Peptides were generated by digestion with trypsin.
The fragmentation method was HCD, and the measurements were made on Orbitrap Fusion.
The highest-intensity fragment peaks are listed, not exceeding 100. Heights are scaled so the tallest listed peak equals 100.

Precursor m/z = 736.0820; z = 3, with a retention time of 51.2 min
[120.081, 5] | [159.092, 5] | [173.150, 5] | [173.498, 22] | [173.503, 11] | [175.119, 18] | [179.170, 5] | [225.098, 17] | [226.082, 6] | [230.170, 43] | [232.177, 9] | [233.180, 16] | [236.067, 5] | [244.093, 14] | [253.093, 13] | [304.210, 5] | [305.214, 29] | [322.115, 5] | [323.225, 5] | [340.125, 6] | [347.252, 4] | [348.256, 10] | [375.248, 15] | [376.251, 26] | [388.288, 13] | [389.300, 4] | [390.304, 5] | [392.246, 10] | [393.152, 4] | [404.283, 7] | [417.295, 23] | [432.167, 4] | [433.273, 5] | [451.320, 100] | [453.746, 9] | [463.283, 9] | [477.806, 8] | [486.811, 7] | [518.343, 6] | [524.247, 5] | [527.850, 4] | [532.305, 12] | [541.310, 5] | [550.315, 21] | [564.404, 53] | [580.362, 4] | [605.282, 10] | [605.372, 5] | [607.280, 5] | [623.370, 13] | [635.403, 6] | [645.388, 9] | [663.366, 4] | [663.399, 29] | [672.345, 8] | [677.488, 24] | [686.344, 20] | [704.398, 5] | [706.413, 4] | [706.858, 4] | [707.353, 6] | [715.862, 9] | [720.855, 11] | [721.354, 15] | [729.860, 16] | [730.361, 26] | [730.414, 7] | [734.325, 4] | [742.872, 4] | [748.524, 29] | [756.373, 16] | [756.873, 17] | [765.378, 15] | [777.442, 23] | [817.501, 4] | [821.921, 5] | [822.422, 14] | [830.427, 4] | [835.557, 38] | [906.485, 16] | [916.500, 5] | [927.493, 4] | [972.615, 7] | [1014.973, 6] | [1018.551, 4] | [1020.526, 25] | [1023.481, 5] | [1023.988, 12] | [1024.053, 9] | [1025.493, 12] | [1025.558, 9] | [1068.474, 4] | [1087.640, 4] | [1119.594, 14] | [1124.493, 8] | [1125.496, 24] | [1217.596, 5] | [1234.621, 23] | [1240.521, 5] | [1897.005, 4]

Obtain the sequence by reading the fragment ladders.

At charge 3+, a precursor m/z of 736.0820 gives a neutral mass of 2205.224 Da.

From the C-terminus, the y series, with water plus one proton (19.018) as its origin:
y1 451.320: +432.302 = K(+304.21)
y2 564.404: +113.084 = L/I
y3 677.488: +113.084 = L/I
y4 748.524: +71.036 = A
y5 835.557: +87.033 = S
y6 972.615: +137.058 = H
y7 1087.640: +115.025 = D
Remainder from the last y ion to MH+: 1118.59 = a stretch of undetermined residues

Series: b; read from: N-terminus; start: a proton (1.007):
b1 376.251: +375.244 = A with the terminal +304.21
b2 463.283: +87.032 = S
b3 550.315: +87.032 = S
b4 663.399: +113.084 = L/I
b5 777.442: +114.043 = N
b6 906.485: +129.043 = E
b7 1020.526: +114.041 = N
b8 1119.594: +99.068 = V
b9 1234.621: +115.027 = D

The sequence assigned to this spectrum is [TMTpro]-ASSLNENVDHSALLK[TMTpro], and its computed mass is 2205.225 Da. Telling L from I takes more than these masses.

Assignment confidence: very strong
Fragment matches:
451.320 y(1)
564.404 y(2)
677.488 y(3)
748.524 y(4)
835.557 y(5)
972.615 y(6)
486.811 y(6)^2+
1087.640 y(7)
376.251 b(1)
463.283 b(2)
550.315 b(3)
663.399 b(4)
777.442 b(5)
906.485 b(6)
1020.526 b(7)
1119.594 b(8)
1234.621 b(9)
686.344 b(10)^2+
729.860 b(11)^2+
765.378 b(12)^2+
821.921 b(13)^2+
477.806 y(6)-H2O^2+
532.305 b(3)-H2O
645.388 b(4)-H2O
1217.596 b(9)-NH3
720.855 b(11)-H2O^2+
756.373 b(12)-H2O^2+
756.873 b(12)-NH3^2+
348.256 a(1)
635.403 a(4)
225.098 int HS
226.082 int NE-H2O
244.093 int NE
253.093 int DH
322.115 int DHS-H2O
340.125 int DHS
305.214 whole tag
721.354 b(11)-H2O^2+ M+1
730.361 b(11)^2+ M+1